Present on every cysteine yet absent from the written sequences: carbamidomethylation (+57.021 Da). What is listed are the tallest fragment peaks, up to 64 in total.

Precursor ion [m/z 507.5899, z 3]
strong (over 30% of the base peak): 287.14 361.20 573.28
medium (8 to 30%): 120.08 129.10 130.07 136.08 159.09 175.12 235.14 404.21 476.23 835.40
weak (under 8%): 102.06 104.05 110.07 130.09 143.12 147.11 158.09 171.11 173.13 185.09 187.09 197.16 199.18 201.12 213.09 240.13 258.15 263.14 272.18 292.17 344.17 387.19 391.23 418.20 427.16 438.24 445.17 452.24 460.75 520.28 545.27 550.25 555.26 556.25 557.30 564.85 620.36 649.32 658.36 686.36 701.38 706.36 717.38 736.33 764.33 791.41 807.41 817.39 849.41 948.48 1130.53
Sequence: VYKEEWIPDWR (99%)
Calculated mass: 1519.7460 Da
Matched intensity: 73%
Cleavages seen: 9 of 10
Stretches of unproven order: V1-Y2
Matched peaks:
- immonium E, 102.06
- immonium Y, 136.08
- y1-NH3, 158.09
- immonium W, 159.09
- y1, 175.12
- PD-CO internal, 185.09
- PD internal, 213.09
- a2, 235.14
- KE-H2O internal, 240.13
- KE internal, 258.15
- b2, 263.14
- y4++, 287.14
- YK internal, 292.17
- y2-NH3, 344.17
- y2, 361.20
- KEE internal, 387.19
- b3, 391.23
- b6++, 418.20
- EEW-H2O internal, 427.16
- EEW internal, 445.17
- y3, 476.23
- b4, 520.28
- YKEE internal, 550.25
- y4-NH3, 556.25
- y4, 573.28
- b5, 649.32
- y5, 686.36
- a6, 807.41
- b6-H2O, 817.39
- b6, 835.40
- b7, 948.48
- y8, 1130.53

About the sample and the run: Taxon: Homo sapiens. The proteins had been digested by trypsin. For these spectra the fragmentation method was HCD.